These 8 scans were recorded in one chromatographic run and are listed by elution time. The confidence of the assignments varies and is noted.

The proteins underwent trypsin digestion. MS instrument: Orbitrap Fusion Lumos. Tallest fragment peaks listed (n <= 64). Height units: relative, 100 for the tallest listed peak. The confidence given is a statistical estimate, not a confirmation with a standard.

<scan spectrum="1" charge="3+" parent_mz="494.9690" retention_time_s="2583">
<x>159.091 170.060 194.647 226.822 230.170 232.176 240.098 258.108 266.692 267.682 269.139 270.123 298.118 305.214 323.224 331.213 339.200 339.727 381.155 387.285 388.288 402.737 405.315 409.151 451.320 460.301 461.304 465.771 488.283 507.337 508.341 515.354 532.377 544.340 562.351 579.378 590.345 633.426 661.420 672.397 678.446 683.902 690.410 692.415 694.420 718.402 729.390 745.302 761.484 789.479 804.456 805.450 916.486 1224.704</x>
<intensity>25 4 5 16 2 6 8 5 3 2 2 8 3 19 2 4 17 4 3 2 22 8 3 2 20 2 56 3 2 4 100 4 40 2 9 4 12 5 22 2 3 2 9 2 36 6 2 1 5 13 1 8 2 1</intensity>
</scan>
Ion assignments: 451.32 y1 | 508.34 y2 | 694.42 y3 | 692.42 y6^2 | 532.38 b2 | 266.69 b2^2 | 661.42 b3 | 331.21 b3^2 | 789.48 b4 | 488.28 b5^2 | 339.20 y3-NH3^2 | 805.45 y4-NH3 | 683.90 y6-NH3^2 | 515.35 b2-NH3 | 633.43 a3 | 761.48 a4 | 240.10 int. EQ-H2O | 258.11 int. EQ | 544.34 int. K(+304.21)E-H2O | 562.35 int. K(+304.21)E | 672.40 int. K(+304.21)EQ-H2O | 690.41 int. K(+304.21)EQ | 159.09 immonium W | 305.21 whole tag
Call: VK(+304.21)EQWGK(+304.21)
P(correct): 0.99
Close rivals: -
Molecular formula: C56[13C]14H113N13[15N]4O17
Explained intensity: 65%
Bond coverage: 6 of 6

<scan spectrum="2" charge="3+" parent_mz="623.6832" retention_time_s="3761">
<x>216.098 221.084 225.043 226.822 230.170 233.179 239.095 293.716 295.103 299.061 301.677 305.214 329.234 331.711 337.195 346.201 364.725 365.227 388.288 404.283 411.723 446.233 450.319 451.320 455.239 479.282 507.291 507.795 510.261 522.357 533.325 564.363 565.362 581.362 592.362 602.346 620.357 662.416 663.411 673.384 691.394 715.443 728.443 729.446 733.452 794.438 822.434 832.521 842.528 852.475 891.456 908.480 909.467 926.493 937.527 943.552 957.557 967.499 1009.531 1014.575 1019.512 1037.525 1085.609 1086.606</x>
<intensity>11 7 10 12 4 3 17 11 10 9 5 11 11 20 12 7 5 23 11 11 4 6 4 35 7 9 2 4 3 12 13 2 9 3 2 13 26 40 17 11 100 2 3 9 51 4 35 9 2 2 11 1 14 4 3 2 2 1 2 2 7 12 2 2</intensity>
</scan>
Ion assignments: 451.32 y1 | 522.36 y2 | 662.42 y4 | 331.71 y4^2 | 733.45 y5 | 832.52 y6 | 404.28 b1 | 533.33 b2 | 620.36 b3 | 691.39 b4 | 822.43 b5 | 909.47 b6 | 1037.53 b7 | 715.44 y5-H2O | 943.55 y7-NH3 | 602.35 b3-H2O | 673.38 b4-H2O | 891.46 b6-H2O | 1019.51 b7-H2O | 592.36 a3 | 794.44 a5 | 1009.53 a7 | 216.10 int. SQ | 305.21 whole tag
Call: (+304.21)-VESAMSQVAGT(-18.01)AK(+304.21)
P(correct): 0.90
Close rivals: -
Molecular formula: C68[13C]14H139N17[15N]4O25S
Explained intensity: 64%
Bond coverage: 11 of 12

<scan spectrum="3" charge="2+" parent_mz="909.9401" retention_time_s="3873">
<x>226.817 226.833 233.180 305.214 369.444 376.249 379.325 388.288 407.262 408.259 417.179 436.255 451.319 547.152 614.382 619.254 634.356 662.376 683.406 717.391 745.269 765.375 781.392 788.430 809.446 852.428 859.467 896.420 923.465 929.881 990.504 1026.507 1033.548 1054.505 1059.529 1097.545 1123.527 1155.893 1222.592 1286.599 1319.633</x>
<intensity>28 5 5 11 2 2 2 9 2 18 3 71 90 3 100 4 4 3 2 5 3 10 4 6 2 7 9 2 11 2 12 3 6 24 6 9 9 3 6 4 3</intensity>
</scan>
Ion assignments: 451.32 y1 | 614.38 y2 | 765.38 y3 | 896.42 y4 | 436.26 b1 | 634.36 b3 | 781.39 b4 | 852.43 b5 | 923.47 b6 | 1054.51 b7 | 1319.63 y9-CH4SO | 717.39 b4-CH4SO | 788.43 b5-CH4SO | 859.47 b6-CH4SO | 990.50 b7-CH4SO | 408.26 a1 | 1026.51 a7 | 417.18 int. PTM(+15.99)A | 619.25 int. PTM(+15.99)AAM | 305.21 whole tag
Call: (+304.21)-MPTM(+15.99)AAMC(+47.98)YK(+304.21)
P(correct): 0.90
Close rivals: -
Molecular formula: C64[13C]14H129N13[15N]4O23S4
Explained intensity: 78%
Bond coverage: 8 of 9

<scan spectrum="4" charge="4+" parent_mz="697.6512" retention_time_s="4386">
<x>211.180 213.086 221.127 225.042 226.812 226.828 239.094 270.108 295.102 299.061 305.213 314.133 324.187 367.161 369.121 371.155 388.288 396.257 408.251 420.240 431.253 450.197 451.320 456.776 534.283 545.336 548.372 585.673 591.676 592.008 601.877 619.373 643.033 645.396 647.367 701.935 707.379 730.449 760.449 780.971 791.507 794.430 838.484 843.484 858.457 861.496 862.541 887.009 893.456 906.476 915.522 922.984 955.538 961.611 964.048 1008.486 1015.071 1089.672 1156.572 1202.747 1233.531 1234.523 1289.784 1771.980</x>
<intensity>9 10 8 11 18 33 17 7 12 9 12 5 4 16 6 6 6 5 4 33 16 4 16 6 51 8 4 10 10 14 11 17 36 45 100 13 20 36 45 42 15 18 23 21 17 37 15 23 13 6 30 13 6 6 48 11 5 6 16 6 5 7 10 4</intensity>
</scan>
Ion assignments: 791.51 y4 | 396.26 y4^2 | 862.54 y5 | 961.61 y6 | 1089.67 y7 | 545.34 y7^2 | 1202.75 y8 | 601.88 y8^2 | 1289.78 y9 | 645.40 y9^2 | 701.94 y10^2 | 730.45 y11^2 | 780.97 y12^2 | 838.48 y13^2 | 887.01 y14^2 | 591.68 y14^3 | 915.52 y15^2 | 964.05 y16^2 | 643.03 y16^3 | 420.24 b1 | 534.28 b2 | 647.37 b3 | 760.45 b4 | 861.50 b5 | 955.54 y16-NH3^2 | 843.48 b5-H2O | 619.37 a3 | 213.09 int. PD | 270.11 int. GPD | 314.13 int. PDT | 367.16 int. PGPD | 371.16 int. GPDT | 305.21 whole tag | 592.01 y14^3 13C
Call: (+304.21)-N(+0.98)NLLTPGPDTGISLQVAPSK(+304.21)R
P(correct): 0.95
Close rivals: -
Molecular formula: C110[13C]14H209N29[15N]4O38
Explained intensity: 70%
Bond coverage: 17 of 20

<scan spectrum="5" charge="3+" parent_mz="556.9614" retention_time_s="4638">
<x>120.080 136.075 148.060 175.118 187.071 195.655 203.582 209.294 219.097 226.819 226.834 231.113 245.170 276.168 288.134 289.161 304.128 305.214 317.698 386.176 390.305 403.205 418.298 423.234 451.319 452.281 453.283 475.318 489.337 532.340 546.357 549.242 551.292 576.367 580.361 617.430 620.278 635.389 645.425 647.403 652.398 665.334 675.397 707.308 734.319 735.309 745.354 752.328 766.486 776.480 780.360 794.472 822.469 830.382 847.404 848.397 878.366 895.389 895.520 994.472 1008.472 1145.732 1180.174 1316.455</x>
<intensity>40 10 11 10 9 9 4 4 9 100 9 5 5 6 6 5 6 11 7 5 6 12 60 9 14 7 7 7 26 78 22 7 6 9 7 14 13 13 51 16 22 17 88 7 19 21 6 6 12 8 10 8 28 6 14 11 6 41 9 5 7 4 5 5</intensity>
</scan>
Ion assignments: 175.12 y1 | 289.16 y2 | 403.21 y3 | 734.32 y6 | 847.40 y7 | 994.47 y8 | 418.30 b1 | 489.34 b2 | 546.36 b3 | 675.40 b4 | 822.47 b5 | 386.18 y3-NH3 | 549.24 y4-NH3 | 620.28 y5-NH3 | 830.38 y7-NH3 | 390.31 a1 | 647.40 a4 | 794.47 a5 | 120.08 immonium F | 136.08 immonium Y | 305.21 whole tag
Call: (+304.21)-LAGEFLD(-18.01)AYNNR
P(correct): 0.80
Close rivals: -

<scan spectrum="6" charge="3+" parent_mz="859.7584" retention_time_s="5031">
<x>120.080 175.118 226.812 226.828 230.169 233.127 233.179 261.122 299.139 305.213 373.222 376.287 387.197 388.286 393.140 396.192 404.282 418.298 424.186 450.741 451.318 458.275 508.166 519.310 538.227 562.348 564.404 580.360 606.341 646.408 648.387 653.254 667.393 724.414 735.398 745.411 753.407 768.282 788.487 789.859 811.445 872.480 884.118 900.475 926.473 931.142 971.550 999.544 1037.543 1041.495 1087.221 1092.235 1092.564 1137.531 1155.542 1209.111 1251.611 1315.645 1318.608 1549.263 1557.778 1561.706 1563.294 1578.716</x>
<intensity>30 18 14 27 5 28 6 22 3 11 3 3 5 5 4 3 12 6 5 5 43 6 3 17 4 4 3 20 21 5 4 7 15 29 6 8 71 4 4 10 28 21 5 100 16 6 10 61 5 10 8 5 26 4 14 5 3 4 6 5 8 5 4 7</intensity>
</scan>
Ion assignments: 451.32 y1 | 580.36 y2 | 667.39 y3 | 724.41 y4 | 811.45 y5 | 926.47 y6 | 1041.50 y7 | 1155.54 y8 | 1318.61 y9 | 1578.72 y11 | 789.86 y11^2 | 404.28 b1 | 519.31 b2 | 606.34 b3 | 753.41 b4 | 900.48 b5 | 999.54 b6 | 562.35 y2-H2O | 1137.53 y8-H2O | 1561.71 y11-NH3 | 735.40 b4-H2O | 376.29 a1 | 872.48 a5 | 971.55 a6 | 233.13 int. PY-CO | 261.12 int. PY | 393.14 int. YND | 424.19 int. PYY | 508.17 int. YNDD | 538.23 int. PYYN | 653.25 int. PYYND | 768.28 int. PYYNDD | 120.08 immonium F | 305.21 whole tag
Call: (+304.21)-VN(+0.98)SFFVPYYNDDSGSEK(+304.21)
P(correct): 0.99
Close rivals: -
Molecular formula: C105[13C]14H171N21[15N]4O38
Explained intensity: 75%
Bond coverage: 15 of 16

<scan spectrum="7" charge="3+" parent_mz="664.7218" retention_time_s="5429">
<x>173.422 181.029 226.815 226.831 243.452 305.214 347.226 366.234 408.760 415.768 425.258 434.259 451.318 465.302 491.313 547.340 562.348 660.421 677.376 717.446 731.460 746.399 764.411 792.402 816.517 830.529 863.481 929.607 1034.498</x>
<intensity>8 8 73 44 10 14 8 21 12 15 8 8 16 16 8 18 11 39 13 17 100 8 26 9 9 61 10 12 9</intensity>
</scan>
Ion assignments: 451.32 y1 | 677.38 y3 | 764.41 y4 | 863.48 y5 | 434.26 b1 | 547.34 b2 | 660.42 b3 | 731.46 b4 | 830.53 b5 | 929.61 b6 | 562.35 y2-H2O | 746.40 y4-H2O | 305.21 whole tag
Call: (+304.21)-EILAVVEAVSN(-17.03)EK(+304.21)
P(correct): 0.75
Close rivals: -

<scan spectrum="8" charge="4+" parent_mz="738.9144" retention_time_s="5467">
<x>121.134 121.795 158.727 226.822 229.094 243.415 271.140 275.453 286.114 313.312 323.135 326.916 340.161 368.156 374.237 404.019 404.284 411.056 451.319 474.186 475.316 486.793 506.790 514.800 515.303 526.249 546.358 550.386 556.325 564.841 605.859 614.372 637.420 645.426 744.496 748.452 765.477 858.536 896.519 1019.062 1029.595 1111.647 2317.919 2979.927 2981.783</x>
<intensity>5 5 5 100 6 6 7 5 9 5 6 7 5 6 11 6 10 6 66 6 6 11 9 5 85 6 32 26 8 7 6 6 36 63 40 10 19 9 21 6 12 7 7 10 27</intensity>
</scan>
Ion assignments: 451.32 y1 | 550.39 y2 | 637.42 y3 | 765.48 y4 | 896.52 y5 | 404.28 b1 | 475.32 b2 | 546.36 b3 | 645.43 b4 | 744.50 b5 | 858.54 b6 | 1029.60 b8 | 748.45 y4-NH3 | 374.24 y4-H2O^2 | 1111.65 b9-NH3 | 229.09 int. NN | 271.14 int. NGV | 286.11 int. NNG
Call: (+304.21)-VAAVVNNGVVLESDVDGLMQSVK(+304.21) isolated at M+1
P(correct): 0.99
Close rivals: -
Molecular formula: C116[13C]14H221N29[15N]4O41S
Explained intensity: 51%
Bond coverage: 12 of 22